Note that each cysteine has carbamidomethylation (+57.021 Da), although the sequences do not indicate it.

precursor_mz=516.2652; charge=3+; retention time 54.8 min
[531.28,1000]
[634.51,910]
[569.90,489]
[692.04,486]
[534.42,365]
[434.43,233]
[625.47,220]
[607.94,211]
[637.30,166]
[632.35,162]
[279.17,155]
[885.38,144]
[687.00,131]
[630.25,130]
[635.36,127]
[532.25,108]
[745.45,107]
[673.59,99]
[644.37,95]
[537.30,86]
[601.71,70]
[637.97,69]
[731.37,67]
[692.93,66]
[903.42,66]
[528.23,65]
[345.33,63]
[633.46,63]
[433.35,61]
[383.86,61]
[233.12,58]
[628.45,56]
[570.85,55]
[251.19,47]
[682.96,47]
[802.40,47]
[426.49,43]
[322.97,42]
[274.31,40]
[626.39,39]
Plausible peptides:
#1 RDQTETATLGEAVR [near certain]
Mass error: -0.6 ppm; Matched intensity: 38%; Cleavages seen: 9 of 13; From protein: Outer membrane protein (B9G79_05480, A0A1Z3ND74); Protein's organism: Bdellovibrio bacteriovorus; Residues the ladder does not order: R1-T4, V13-R14
Identified fragments:
b4++	251.19
y2+	274.31
y3+	345.33
b10-H2O++	528.23
y5+	531.28
y5+ iso1	532.25
b10++	537.30
b11++	601.71
b12-H2O++	628.45
b5+	630.25
b12++	637.30
y6+	644.37
b13++ or y13-H2O++	687.00
b6+	731.37
y7+	745.45
b7+	802.40
b8-H2O+	885.38
b8+	903.42

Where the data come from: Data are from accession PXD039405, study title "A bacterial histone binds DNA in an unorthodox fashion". Recorded for this sample: organism: Bdellovibrio bacteriovorus; material: cells; extract: sucrose gradient top fraction (soluble cytosolic proteins); method: LTQ Orbitrap Velos, CID, 120 min stepped gradient. The peptides result from digestion with trypsin. Precursors were fragmented using CID. Low-resolution MS/MS; allow 0.5 m/z on fragment masses.